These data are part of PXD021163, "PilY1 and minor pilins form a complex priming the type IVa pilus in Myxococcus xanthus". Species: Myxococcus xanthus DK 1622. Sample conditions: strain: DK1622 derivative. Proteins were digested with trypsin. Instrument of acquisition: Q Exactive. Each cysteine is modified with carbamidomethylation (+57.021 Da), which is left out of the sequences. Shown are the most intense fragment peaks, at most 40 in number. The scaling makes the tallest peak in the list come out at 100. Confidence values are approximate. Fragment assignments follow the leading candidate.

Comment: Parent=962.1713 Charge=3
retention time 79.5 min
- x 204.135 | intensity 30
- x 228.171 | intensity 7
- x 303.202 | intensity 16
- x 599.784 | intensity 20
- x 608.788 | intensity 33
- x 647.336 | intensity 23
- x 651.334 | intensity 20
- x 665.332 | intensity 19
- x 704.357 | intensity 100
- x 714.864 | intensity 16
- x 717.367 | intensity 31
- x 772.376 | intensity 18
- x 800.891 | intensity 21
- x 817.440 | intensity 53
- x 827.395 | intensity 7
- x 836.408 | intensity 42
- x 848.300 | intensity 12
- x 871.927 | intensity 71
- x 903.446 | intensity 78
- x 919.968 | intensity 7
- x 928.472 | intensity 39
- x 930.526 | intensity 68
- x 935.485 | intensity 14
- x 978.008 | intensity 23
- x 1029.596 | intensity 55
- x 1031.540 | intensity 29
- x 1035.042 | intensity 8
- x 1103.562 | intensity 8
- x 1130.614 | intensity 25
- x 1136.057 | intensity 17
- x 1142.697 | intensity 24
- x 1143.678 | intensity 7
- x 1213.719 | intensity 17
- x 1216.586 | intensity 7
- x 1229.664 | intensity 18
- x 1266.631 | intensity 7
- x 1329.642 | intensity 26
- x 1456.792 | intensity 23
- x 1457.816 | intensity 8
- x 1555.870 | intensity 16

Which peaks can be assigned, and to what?
mz,ion
204.14,y2
303.20,y3
647.34,y6
704.36,y7
817.44,y8
930.53,y9
1029.60,y10
1213.72,y12
1456.79,y15
1555.87,y16
717.37,b6
1216.59,b12
608.79,b12++
1329.64,b13
665.33,b13++
714.86,b14++
772.38,b15++
800.89,b16++
836.41,b17++
871.93,b18++
928.47,b19++
978.01,b20++
599.78,b12-H2O++
827.40,b17-H2O++
919.97,b19-NH3++

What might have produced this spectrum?
1) IEHVHTPGNSSGIVDGAALVLIGSEQVGK (0.90)

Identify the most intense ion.
The peak at m/z 704.357 belongs to y7, i.e. the last 7 residues (GSEQVGK), charge 1+.

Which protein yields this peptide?
Acetyl-CoA acetyltransferase family protein (MXAN_6988, Q1CWX1), residues 248 to 276.

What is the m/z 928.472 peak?
The ion at m/z 928.472 is b19++, corresponding to the first 19 residues (IEHVHTPGNSSGIVDGAAL), charge 2+.

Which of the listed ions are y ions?
y2, y3, y6, y7, y8, y9, y10, y12, y15 and y16.